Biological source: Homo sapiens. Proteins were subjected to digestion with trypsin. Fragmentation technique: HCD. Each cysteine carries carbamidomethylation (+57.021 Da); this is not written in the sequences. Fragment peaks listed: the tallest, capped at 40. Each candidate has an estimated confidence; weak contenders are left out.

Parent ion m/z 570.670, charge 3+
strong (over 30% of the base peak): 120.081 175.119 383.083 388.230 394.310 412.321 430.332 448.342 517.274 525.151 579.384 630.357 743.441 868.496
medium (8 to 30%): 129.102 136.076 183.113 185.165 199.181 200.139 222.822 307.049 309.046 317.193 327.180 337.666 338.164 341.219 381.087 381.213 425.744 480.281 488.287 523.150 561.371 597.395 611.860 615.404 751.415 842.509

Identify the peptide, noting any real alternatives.
* QVLFPPSVVLLEAAAR, probability 0.99

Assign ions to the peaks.
120.081 imm F, 175.119 y1, 200.139 a2, 317.193 y3, 341.219 b3, 381.213 PPSV internal, 388.230 y4, 480.281 PPSVV internal, 488.287 b4, 517.274 y5, 611.860 y12²⁺, 630.357 y6, 743.441 y7, 751.415 b7-H2O, 842.509 y8, 868.496 b8

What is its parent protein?
Protein phosphatase 1 regulatory subunit 16A (PPP1R16A, Q96I34), residues 66 to 81.

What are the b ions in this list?
b3, b4 and b8.

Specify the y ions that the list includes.
y1, y3, y4, y5, y6, y7, y8 and y12.